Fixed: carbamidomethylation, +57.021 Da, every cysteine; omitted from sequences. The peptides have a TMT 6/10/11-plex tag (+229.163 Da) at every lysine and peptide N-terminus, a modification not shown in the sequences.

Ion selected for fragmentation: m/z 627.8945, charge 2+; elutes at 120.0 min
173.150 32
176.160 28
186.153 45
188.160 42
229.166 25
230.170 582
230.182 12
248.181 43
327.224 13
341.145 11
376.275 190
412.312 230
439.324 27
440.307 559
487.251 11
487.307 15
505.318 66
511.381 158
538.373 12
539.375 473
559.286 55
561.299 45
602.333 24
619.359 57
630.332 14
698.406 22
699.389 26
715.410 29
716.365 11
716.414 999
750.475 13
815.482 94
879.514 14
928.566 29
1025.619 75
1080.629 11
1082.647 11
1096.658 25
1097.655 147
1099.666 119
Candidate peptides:
- PLVPNEK: very strong, 99%
Molecular formula: C52[13C]8H101N11[15N]2O15
Precursor mass error: -0.4 ppm
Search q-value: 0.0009
Protein: Advanced glycosylation end product-specific receptor (AGER, Q15109)
Position in protein: 163-169
Protein's organism: Homo sapiens
Fragment matches:
mz,ion
376.275,y1
505.318,y2
619.359,y3
716.414,y4
815.482,y5
928.566,y6
327.224,b1
440.307,b2
539.375,b3
750.475,b5
879.514,b6
487.307,y2-H2O
602.333,y3-NH3
698.406,y4-H2O
699.389,y4-NH3
412.312,a2
511.381,a3
341.145,int PNE
230.170,intact tag

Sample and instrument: Sample source (organism): Homo sapiens. The sample: material: lung tissue; clinical group: never-smoker lung adenocarcinoma without EGFR or ALK alteration; extract: tryptic peptides, high-pH reversed-phase fraction, global proteome; fraction: 10. Proteins were cut into peptides with trypsin. Acquisition details: instrument Q Exactive, fragmentation HCD.